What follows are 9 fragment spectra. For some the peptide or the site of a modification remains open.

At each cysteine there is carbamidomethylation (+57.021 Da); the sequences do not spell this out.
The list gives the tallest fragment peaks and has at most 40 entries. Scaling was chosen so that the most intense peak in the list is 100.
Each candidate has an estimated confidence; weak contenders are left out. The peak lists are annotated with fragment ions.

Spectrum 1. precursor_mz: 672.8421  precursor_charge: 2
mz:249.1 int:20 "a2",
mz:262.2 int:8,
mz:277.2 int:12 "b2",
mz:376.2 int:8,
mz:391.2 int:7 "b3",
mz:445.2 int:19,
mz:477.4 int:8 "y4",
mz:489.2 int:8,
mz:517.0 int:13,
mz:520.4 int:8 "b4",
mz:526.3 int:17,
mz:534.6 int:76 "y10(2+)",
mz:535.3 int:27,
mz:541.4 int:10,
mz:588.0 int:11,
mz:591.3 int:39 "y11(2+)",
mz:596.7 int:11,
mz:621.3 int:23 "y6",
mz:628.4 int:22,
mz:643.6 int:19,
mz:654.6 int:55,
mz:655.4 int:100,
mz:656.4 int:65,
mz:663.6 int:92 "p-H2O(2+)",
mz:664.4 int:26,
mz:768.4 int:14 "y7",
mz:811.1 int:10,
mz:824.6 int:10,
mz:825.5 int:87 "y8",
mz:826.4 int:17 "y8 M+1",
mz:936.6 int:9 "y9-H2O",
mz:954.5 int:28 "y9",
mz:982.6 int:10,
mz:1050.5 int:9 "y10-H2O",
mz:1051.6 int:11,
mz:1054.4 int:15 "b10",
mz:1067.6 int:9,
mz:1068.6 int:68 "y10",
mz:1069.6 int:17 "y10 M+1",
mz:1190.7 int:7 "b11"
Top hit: YLNEGFSGGEK[+8.0142]K[+8.0142] (confident)

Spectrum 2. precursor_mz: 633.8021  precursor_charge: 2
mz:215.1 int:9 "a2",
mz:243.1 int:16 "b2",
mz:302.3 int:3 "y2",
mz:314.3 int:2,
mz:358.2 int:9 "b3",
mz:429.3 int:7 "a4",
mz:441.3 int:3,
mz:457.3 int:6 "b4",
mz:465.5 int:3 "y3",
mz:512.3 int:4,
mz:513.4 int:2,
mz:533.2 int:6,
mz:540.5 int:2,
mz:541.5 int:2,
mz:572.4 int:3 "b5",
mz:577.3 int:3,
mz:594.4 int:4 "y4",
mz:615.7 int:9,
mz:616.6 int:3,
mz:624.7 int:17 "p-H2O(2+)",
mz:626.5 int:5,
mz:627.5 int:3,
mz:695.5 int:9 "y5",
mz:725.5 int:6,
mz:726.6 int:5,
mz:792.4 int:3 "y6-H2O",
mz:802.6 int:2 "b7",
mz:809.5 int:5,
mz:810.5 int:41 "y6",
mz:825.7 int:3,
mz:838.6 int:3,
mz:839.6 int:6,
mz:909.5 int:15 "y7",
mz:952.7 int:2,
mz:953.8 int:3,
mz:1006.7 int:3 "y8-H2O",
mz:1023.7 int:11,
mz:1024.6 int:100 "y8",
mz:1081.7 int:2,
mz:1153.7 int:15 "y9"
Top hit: IEDVDTEYFK[+8.0142] (confident)

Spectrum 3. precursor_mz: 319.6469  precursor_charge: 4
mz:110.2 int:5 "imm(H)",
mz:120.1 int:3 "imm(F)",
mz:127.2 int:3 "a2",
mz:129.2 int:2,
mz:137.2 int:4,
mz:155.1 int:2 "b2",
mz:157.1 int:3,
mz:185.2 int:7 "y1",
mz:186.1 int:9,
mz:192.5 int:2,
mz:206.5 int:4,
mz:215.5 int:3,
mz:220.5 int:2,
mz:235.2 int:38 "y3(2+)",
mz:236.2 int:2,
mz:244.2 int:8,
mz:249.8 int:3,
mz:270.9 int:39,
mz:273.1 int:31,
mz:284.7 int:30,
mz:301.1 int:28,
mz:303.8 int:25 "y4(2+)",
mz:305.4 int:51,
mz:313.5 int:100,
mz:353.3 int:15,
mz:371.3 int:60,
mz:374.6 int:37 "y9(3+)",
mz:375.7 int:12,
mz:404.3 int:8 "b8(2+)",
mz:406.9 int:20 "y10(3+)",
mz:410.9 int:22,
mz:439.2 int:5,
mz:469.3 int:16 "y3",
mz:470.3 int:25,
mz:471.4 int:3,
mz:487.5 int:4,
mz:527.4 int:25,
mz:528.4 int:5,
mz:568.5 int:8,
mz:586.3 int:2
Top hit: GPM[+15.9949]SHGSHFHR[+10.0083] (confident)

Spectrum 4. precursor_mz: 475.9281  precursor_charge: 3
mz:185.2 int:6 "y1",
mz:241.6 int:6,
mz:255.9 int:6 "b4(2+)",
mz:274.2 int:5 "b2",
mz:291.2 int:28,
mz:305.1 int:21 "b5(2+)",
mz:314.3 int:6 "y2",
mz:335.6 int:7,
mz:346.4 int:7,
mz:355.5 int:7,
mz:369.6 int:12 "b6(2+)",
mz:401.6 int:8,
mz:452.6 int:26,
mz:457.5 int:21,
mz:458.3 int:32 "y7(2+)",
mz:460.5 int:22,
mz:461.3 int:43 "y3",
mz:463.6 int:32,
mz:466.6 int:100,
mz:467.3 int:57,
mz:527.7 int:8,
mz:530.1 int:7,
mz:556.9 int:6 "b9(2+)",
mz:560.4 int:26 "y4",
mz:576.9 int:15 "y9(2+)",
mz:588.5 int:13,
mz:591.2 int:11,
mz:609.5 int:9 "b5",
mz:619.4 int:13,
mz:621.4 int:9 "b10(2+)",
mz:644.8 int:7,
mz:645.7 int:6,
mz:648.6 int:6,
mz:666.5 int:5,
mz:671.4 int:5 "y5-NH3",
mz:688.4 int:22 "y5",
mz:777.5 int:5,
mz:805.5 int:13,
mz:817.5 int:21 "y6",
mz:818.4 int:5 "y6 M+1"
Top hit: HK[+8.0142]HVVEQVFER[+10.0083] (confident)

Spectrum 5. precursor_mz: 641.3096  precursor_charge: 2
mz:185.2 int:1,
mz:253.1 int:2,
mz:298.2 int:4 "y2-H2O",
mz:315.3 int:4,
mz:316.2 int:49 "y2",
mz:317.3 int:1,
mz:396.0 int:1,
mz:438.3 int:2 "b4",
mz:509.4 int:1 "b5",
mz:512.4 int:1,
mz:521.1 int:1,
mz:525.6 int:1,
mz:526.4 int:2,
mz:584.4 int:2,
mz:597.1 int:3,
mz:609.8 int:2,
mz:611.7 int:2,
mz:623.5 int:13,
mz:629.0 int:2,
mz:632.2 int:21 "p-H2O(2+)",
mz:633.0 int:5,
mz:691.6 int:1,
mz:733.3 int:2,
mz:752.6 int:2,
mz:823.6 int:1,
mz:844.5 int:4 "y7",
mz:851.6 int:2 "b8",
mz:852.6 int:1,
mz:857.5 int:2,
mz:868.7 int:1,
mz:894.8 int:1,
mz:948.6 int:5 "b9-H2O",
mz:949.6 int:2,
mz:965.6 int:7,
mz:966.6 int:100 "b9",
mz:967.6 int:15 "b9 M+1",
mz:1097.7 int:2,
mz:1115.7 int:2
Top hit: R[+10.0083]AAEAENVDMR[+10.0083] (confident)

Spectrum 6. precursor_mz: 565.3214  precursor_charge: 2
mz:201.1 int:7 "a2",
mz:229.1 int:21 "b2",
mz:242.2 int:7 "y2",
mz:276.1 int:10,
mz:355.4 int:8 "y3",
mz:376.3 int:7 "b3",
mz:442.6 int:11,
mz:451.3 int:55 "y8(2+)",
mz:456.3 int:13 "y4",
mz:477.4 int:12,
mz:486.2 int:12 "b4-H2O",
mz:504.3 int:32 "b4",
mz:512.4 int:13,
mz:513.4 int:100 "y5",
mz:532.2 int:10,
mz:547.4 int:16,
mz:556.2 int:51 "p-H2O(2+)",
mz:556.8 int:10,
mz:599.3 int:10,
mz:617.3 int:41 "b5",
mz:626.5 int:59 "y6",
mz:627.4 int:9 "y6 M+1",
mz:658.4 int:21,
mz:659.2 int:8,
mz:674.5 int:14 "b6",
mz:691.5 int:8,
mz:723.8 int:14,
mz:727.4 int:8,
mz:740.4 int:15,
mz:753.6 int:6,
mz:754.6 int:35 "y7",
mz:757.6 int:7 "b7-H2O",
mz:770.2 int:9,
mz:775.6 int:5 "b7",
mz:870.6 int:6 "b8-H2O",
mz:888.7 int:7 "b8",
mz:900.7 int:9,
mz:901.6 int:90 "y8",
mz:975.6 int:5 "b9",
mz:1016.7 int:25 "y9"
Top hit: IDFQIGTLSK[+8.0142] (confident)

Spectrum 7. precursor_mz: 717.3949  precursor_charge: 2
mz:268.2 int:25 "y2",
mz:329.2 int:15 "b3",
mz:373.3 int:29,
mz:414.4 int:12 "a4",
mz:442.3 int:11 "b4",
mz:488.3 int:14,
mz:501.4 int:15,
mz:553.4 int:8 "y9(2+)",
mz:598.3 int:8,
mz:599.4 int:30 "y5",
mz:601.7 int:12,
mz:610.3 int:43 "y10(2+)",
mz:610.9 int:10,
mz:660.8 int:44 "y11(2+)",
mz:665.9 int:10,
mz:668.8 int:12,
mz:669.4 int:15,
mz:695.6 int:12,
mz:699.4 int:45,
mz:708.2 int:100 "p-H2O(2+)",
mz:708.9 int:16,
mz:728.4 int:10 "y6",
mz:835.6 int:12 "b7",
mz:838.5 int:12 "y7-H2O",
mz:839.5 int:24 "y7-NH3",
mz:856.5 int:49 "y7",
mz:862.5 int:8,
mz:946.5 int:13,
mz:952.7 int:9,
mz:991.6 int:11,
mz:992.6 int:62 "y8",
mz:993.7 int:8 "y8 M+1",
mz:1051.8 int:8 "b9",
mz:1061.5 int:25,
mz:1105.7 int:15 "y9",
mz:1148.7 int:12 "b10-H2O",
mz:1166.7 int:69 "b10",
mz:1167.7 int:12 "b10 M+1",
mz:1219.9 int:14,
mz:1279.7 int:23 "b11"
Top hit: ITNIK[+8.0142]QESEDIK[+8.0142] (confident)

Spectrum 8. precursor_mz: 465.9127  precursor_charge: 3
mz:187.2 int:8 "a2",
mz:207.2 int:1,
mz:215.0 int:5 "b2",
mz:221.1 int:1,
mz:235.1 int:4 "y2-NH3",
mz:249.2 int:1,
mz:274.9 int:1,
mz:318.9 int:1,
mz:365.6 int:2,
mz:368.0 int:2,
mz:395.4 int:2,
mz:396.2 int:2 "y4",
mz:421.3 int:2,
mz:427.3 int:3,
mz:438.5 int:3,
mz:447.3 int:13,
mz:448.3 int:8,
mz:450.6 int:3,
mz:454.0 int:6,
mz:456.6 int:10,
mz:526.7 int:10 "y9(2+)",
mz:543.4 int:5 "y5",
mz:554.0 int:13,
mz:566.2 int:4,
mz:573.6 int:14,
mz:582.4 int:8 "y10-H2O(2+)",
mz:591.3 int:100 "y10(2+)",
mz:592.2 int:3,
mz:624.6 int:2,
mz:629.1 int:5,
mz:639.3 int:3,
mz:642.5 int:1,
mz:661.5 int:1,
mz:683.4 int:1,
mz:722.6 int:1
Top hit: DVETR[+10.0083]LEFGSPK[+8.0142] (leaning)

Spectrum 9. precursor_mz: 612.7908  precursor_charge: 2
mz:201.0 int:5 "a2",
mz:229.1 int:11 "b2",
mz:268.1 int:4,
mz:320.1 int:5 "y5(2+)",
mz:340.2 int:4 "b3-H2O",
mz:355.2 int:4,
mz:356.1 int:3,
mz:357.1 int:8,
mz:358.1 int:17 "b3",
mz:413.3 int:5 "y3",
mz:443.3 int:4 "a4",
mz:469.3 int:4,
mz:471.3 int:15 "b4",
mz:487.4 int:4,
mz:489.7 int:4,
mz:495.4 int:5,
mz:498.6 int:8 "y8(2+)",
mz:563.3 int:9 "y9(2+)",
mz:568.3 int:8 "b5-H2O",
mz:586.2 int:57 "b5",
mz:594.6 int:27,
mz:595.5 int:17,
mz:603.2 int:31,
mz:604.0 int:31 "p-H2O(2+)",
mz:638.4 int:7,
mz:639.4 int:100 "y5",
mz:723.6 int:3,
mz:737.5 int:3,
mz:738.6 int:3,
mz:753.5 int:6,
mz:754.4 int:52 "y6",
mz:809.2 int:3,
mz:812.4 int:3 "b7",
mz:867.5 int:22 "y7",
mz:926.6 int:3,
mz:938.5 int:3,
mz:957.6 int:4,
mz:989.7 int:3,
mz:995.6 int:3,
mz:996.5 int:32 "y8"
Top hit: VEELDPENNR[+10.0083] (confident)

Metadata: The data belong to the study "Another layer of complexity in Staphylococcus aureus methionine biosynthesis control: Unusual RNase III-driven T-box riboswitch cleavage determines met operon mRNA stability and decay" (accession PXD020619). Material from Staphylococcus aureus subsp. aureus str. Newman was analysed. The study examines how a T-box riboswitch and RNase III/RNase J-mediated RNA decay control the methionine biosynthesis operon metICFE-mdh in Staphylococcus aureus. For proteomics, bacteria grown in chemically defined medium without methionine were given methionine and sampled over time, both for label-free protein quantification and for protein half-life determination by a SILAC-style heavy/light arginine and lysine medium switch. Digestion: trypsin. The fragment scans are low resolution (about ±0.5 m/z).